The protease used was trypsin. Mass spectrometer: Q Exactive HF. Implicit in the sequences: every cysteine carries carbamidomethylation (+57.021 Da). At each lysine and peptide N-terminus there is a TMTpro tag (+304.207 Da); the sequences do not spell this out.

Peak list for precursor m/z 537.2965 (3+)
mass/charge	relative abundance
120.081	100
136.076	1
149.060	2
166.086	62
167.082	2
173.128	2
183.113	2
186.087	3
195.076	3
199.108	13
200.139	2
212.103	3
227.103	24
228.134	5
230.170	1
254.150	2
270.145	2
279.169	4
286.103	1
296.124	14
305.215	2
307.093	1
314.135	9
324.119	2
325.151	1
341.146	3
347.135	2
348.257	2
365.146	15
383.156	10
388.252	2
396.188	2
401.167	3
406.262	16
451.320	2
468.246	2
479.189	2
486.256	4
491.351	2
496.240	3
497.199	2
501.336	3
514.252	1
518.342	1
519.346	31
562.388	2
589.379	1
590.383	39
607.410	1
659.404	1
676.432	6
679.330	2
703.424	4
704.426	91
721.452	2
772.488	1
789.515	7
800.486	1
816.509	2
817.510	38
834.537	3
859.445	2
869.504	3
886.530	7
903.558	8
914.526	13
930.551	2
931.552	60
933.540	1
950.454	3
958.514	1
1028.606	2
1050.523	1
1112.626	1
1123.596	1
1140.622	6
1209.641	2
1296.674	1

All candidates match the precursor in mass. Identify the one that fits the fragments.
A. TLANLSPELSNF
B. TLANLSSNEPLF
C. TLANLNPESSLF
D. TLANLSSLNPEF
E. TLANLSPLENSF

Candidate C.

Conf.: almost certain, 99%
Annotated peaks: 120.081 is Imm-F, 166.086 is y_1, 186.087 is internal-AN, 199.108 is internal-PE-CO, 200.139 is internal-NL-CO, 212.103 is internal-NP, 227.103 is internal-PE, 228.134 is internal-NL, 279.169 is y_2, 296.124 is internal-PES-H2O, 305.215 is whole tag, 314.135 is internal-PES, 341.146 is internal-NPE, 401.167 is internal-PESS, 406.262 is b_1, 491.351 is a_2, 501.336 is b_2-H2O, 514.252 is internal-PESSL, 519.346 is b_2, 562.388 is a_3, 590.383 is b_3, 676.432 is a_4, 679.330 is y_6, 704.426 is b_4, 789.515 is a_5, 800.486 is b_5-NH3, 817.510 is b_5, 903.558 is a_6, 914.526 is b_6-NH3, 931.552 is b_6, 1028.606 is b_7, 1140.622 is b_8-NH3